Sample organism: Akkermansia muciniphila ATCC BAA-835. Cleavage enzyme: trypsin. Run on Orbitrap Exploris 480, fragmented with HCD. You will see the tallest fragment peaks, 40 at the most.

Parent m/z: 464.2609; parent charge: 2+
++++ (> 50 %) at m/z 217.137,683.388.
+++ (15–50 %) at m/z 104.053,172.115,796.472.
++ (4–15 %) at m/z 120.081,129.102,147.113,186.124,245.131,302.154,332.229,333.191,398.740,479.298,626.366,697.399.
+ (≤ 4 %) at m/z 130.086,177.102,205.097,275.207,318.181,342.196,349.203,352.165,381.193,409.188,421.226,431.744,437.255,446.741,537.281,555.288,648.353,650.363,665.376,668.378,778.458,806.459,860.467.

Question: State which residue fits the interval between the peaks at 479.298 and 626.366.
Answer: Between the peaks lies a gap of 147.068, matching phenylalanine (F), for which the residue mass is 147.068.

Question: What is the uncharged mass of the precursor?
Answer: The calculation (m/z − 1.00728) × 2 returns 926.507 Da.

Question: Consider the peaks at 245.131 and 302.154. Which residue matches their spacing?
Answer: Gap of 57.023 observed, consistent with residue mass 57.021 for glycine (G).

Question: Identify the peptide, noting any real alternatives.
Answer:
1. MLGFFGKK - high

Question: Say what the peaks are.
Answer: 104.05 is imm. M, 120.08 is imm. F, 129.10 is y1-H2O, 130.09 is y1-NH3, 147.11 is y1, 177.10 is int. GF-CO, 186.12 is int. GK, 205.10 is int. GF, 217.14 is a2, 245.13 is b2, 275.21 is y2, 302.15 is b3, 318.18 is int. LGF, 332.23 is y3, 333.19 is int. FGK, 342.20 is y6++, 352.17 is int. GFF, 398.74 is y7++, 409.19 is int. GFFG, 479.30 is y4, 626.37 is y5, 683.39 is y6, 796.47 is y7

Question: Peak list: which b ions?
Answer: b2 and b3.

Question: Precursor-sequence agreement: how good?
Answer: Referenced to the computed m/z of 464.2597, the error is +2.6 ppm.

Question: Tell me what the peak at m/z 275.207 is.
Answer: m/z 275.207 is y2: the last 2 residues (KK), charge 1+.

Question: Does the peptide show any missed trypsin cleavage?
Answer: 1, C-terminal to K7.